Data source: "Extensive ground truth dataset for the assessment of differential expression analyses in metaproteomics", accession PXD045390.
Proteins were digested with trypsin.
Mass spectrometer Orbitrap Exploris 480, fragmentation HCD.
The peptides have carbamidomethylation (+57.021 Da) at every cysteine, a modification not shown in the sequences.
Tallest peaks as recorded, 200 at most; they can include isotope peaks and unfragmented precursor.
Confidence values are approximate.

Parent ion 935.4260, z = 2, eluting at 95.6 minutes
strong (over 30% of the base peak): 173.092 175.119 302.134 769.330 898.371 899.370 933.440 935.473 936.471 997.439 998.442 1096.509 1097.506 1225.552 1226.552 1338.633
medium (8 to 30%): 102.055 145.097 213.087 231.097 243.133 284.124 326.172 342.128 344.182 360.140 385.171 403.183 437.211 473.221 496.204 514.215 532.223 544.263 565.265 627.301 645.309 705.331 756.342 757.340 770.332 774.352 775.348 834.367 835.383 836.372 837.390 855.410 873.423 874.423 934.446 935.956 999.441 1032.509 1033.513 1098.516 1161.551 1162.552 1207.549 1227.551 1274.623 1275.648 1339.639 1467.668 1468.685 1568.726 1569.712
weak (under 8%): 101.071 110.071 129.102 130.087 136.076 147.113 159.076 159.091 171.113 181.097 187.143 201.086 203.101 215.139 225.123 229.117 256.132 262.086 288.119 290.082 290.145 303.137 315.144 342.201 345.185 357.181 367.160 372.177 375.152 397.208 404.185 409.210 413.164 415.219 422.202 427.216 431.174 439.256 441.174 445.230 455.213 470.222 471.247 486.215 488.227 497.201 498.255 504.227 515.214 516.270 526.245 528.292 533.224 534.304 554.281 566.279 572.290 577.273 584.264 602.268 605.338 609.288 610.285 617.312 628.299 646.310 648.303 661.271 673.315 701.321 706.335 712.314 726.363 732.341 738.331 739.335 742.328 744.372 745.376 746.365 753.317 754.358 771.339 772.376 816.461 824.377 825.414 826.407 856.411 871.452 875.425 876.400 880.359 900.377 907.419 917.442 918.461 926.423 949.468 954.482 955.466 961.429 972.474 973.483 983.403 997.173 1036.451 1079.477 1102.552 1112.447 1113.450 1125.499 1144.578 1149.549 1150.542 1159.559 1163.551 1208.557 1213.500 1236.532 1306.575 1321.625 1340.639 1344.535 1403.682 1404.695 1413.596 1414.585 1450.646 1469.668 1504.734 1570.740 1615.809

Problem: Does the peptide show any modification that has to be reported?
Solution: Yes. The peptide carries the following: oxidation on M12.

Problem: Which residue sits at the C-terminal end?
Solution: Arginine, R.

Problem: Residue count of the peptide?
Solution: 16 amino acid residues.

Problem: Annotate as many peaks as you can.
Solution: 175.12 y1, 290.15 y2, 437.21 y3, 565.27 y4, 712.31 y5, 769.33 y6, 898.37 y7, 997.44 y8, 1096.51 y9, 1225.55 y10, 1338.63 y11, 1467.67 y12, 1568.73 y13, 173.09 b2, 302.13 b3, 403.18 b4, 532.22 b5, 645.31 b6, 774.35 b7, 873.42 b8, 705.33 y6-CH4SO, 880.36 y7-H2O, 933.44 y8-CH4SO, 1032.51 y9-CH4SO, 1079.48 y9-NH3, 1161.55 y10-CH4SO, 1207.55 y10-H2O, 1403.68 y12-CH4SO, 1450.65 y12-NH3, 1504.73 y13-CH4SO, 876.40 y15-NH3++, 284.12 b3-H2O, 385.17 b4-H2O, 514.22 b5-H2O, 627.30 b6-H2O, 756.34 b7-H2O, 855.41 b8-H2O, 954.48 b9-H2O, 145.10 a2, 504.23 a5, 617.31 a6, 926.42 p-H2O++, 201.09 AE internal, 203.10 ET-CO internal, 213.09 ET-H2O internal, 215.14 EL-CO internal, 225.12 EL-H2O internal, 229.12 EV internal, 231.10 ET internal, 243.13 EL internal, 326.17 TEL-H2O internal, 342.13 ETE-H2O internal, 342.20 LEV internal, 344.18 TEL internal, 360.14 ETE internal, 372.18 ELE internal, 431.17 AETE internal, 471.25 ELEV internal, 473.22 ETEL internal, 101.07 immonium Q, 102.06 immonium E, 303.14 b3 M+1, 345.19 TEL internal M+1, 404.19 b4 M+1, 515.21 b5-H2O M+1, 533.22 b5 M+1, 628.30 b6-H2O M+1, 646.31 b6 M+1, 706.34 y6-CH4SO M+1, 757.34 b7-H2O M+1, 770.33 y6 M+1, 771.34 y6 M+2, 856.41 b8-H2O M+1, 874.42 b8 M+1, 875.43 b8 M+2, 899.37 y7 M+1, 900.38 y7 M+2, 934.45 y8-CH4SO M+1, 998.44 y8 M+1, 999.44 y8 M+2, 1033.51 y9-CH4SO M+1, 1097.51 y9 M+1, 1098.52 y9 M+2, 1162.55 y10-CH4SO M+1, 1163.55 y10-CH4SO M+2, 1208.56 y10-H2O M+1, 1226.55 y10 M+1, 1227.55 y10 M+2, 1339.64 y11 M+1, 1340.64 y11 M+2, 1404.70 y12-CH4SO M+1

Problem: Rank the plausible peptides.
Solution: TAETELEVVEGM[Oxidation]QFDR, 99%

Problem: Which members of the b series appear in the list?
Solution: b2, b3, b4, b5, b6, b7 and b8.

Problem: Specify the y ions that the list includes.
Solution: y1, y2, y3, y4, y5, y6, y7, y8, y9, y10, y11, y12 and y13.

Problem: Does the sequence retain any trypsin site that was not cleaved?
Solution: There are none.

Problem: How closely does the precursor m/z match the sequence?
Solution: Theoretical m/z 935.4304; mass error -4.7 ppm.